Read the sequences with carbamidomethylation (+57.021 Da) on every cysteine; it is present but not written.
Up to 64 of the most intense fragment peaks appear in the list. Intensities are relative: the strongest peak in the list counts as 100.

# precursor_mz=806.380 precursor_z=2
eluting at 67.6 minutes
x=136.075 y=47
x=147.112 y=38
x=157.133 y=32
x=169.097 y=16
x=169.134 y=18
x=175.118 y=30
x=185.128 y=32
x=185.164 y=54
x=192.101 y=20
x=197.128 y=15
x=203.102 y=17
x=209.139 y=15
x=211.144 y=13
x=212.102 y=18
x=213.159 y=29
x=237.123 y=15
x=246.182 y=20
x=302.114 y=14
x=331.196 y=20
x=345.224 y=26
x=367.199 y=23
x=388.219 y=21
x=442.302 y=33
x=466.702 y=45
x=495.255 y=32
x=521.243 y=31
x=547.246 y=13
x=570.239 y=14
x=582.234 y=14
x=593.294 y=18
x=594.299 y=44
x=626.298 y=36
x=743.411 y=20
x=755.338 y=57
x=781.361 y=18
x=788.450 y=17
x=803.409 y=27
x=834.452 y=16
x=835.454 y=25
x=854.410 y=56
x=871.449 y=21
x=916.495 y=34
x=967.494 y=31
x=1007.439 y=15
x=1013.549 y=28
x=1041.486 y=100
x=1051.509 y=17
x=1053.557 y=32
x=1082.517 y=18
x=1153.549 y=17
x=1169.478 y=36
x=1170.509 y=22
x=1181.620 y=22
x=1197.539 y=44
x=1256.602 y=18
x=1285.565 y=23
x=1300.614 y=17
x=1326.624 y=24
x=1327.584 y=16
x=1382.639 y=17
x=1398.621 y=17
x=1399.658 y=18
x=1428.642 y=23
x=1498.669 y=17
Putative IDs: {"IATEDDLVEMQGYK": 0.99}
Chemical formula: C69H110N16O26S; Calculated monoisotopic mass: 1610.7498 Da; Intensity explained: 29%; Backbone bonds with an ion: 11 of 13; Source protein: Mitofusin-1 (MFN1, Q8IWA4); Protein positions: 48-61; Organism: Homo sapiens
Peak assignments: Y immonium at 136.075, y1 at 147.112, a2 at 157.133, b2 at 185.128, y3 at 367.199, y4 at 495.255, y5 at 626.298, y6 at 755.338, y7 at 854.410, y8 at 967.494, y9 at 1082.517, y10 at 1197.539, b12-NH3 at 1285.565, y13 at 1498.669

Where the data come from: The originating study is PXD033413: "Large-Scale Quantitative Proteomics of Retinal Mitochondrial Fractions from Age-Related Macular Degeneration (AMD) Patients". Source organism: Homo sapiens. Sample conditions: material: retinal pigment epithelium, organelle-enriched fraction; clinical group: no AMD (Minnesota Grading System stage 1). Protease for the digest: trypsin. Instrument = Orbitrap Fusion Lumos.